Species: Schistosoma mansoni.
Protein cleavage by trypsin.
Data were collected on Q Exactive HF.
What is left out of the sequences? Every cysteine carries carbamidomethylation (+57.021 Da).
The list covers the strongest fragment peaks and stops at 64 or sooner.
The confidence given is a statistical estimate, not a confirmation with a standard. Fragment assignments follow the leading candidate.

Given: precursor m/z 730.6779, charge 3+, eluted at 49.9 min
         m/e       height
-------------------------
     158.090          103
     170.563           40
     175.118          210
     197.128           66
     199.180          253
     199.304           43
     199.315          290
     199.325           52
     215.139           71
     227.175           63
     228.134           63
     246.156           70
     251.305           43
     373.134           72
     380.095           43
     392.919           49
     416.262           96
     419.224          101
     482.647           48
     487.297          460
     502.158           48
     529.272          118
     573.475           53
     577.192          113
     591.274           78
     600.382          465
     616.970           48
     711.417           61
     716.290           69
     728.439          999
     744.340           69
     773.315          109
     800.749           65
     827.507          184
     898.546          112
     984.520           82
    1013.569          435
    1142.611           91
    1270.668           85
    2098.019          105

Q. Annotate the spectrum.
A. 175.12 -> y1, 246.16 -> y2, 416.26 -> y4, 487.30 -> y5, 600.38 -> y6, 728.44 -> y7, 827.51 -> y8, 898.55 -> y9, 1013.57 -> y10, 1142.61 -> y11, 1270.67 -> y12, 577.19 -> b5, 773.32 -> b7, 711.42 -> y7-NH3, 158.09 -> a2, 197.13 -> int(PV), 228.13 -> int(VQ), 373.13 -> int(QED), 716.29 -> int(PVM(ox)QED)

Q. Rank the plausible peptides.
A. NADM(ox)EPVM(ox)QEDAVQIAAVAR
Estimated probability: 99%

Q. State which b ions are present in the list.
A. b5 and b7.

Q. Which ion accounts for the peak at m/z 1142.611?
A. m/z 1142.611 corresponds to y11, i.e. the last 11 residues (EDAVQIAAVAR), charge 1+.

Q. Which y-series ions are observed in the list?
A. y1, y2, y4, y5, y6, y7, y8, y9, y10, y11 and y12.